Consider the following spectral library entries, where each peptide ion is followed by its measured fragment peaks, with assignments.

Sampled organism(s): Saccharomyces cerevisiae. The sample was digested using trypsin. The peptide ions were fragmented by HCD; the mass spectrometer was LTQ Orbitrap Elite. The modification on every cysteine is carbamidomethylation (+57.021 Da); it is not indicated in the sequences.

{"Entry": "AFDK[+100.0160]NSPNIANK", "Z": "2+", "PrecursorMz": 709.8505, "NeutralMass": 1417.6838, "ions": [[129.103,179,"y1-H2O"],[147.113,176,"y1"],[184.097,424],[191.118,575,"a2"],[214.118,70],[219.112,300,"b2"],[261.156,544,"y2"],[332.192,999,"y3"],[334.142,192,"b3"],[344.146,155,"int. DK[+100.0160]"],[351.167,99],[445.278,185,"y4"],[543.289,195,"y9 2+"],[562.253,307,"b4"],[592.285,90,"y10-NH3 2+"],[600.801,213,"y10 2+"],[604.786,73],[656.374,735,"y6"],[659.279,101,"b5-NH3"],[659.836,223],[674.335,130,"y11 2+"],[674.841,161,"y11 2+ M+1"],[676.304,153,"b5"],[692.340,116],[700.848,162,"precursor-H2O 2+"],[701.342,350,"precursor-NH3 2+"],[743.406,757,"y7"],[746.314,127,"b6-NH3"],[763.327,252,"b6"],[840.445,125],[857.447,996,"y8"],[961.485,108],[1043.357,71],[1070.499,167,"b9-NH3"],[1085.566,322,"y9"],[1087.517,225,"b9"],[1094.534,132],[1158.563,89,"b10"],[1200.574,564,"y10"],[1208.583,70]]}
Probability: 99%

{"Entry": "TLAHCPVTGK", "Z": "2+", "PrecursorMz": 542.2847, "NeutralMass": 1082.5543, "ions": [[122.234,233],[146.225,193],[166.765,191],[187.144,638,"a2"],[188.228,188],[199.537,263],[204.134,458,"y2"],[215.138,356,"b2"],[250.189,199],[329.459,200],[399.701,663,"y7 2+"],[407.659,197],[415.848,200],[419.969,189],[435.218,999,"y8 2+"],[580.763,194],[583.269,394,"b5"],[621.267,185],[658.434,184],[661.344,395,"y6"],[776.396,212],[798.401,334,"y7"],[833.676,193],[869.423,776,"y8"],[939.666,193],[997.675,192],[1024.409,200]]}
Probability: 99%

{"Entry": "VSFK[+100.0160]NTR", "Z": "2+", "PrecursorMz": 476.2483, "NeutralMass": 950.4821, "ions": [[120.081,157,"imm. F"],[129.102,27],[134.558,28],[149.045,28],[154.807,28],[159.113,181,"a2"],[171.148,32],[184.097,68],[187.108,199,"b2"],[207.113,61,"int. SF-CO"],[209.002,30],[221.085,64],[235.108,51,"int. SF"],[239.094,82],[276.167,31,"y2"],[293.125,27],[295.104,116],[299.062,50],[335.117,32],[369.122,128],[376.705,80],[383.198,343,"y5 2+"],[390.208,237,"y3"],[418.208,28],[423.650,32],[426.241,137],[426.712,202,"y6 2+"],[458.248,36],[467.246,61,"precursor-H2O 2+"],[527.862,30],[532.278,56],[618.321,383,"y4"],[665.382,29],[666.378,44],[752.405,65],[765.391,716,"y5"],[834.422,79],[852.422,999,"y6"],[926.434,34],[944.249,32]]}
Probability: 99%